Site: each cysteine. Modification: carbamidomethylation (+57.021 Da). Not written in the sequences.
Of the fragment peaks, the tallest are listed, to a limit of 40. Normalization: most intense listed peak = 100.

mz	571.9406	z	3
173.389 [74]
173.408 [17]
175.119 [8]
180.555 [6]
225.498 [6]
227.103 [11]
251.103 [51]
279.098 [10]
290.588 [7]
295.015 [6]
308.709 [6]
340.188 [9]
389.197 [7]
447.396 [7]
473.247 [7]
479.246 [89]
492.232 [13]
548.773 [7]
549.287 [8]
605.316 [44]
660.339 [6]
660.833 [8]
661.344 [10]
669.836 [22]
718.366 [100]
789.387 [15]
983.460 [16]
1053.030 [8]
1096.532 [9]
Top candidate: DYPELLGHEQEVER (almost certain)
Elemental formula: C74H112N20O27
Error: -0.4 ppm
Share of listed intensity explained: 71%
Cleavages seen: 8 of 13
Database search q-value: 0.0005
Stretches of unproven order: D1-Y2, G7-H8, Q10-E13
Matched peaks:
173.389 [74] [?]
173.408 [17] [?]
175.119 [8] [y1]
180.555 [6] [?]
225.498 [6] [?]
227.103 [11] [int(PE)]
251.103 [51] [a2]
279.098 [10] [b2]
290.588 [7] [?]
295.015 [6] [?]
308.709 [6] [?]
340.188 [9] [int(PEL)]
389.197 [7] [?]
447.396 [7] [?]
473.247 [7] [?]
479.246 [89] [y12 3+]
492.232 [13] [y8 2+]
548.773 [7] [y9 2+]
549.287 [8] [?]
605.316 [44] [y10 2+]
660.339 [6] [y5]
660.833 [8] [y11-H2O 2+]
661.344 [10] [?]
669.836 [22] [y11 2+]
718.366 [100] [y12 2+]
789.387 [15] [y6]
983.460 [16] [y8]
1053.030 [8] [?]
1096.532 [9] [y9]

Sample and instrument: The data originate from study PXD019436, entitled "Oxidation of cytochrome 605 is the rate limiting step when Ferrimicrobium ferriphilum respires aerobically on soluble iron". Species sampled: Ferrimicrobium acidiphilum DSM 19497. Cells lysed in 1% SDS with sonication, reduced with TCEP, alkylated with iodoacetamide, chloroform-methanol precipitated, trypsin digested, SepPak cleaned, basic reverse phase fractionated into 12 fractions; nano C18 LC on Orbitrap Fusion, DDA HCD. Recorded for this sample: run type: fraction series; strain: DSM 19497; material: cells; fraction: basic reverse phase fraction 03. Cleaved with trypsin. The spectra come from Orbitrap Fusion, and fragmentation was by HCD.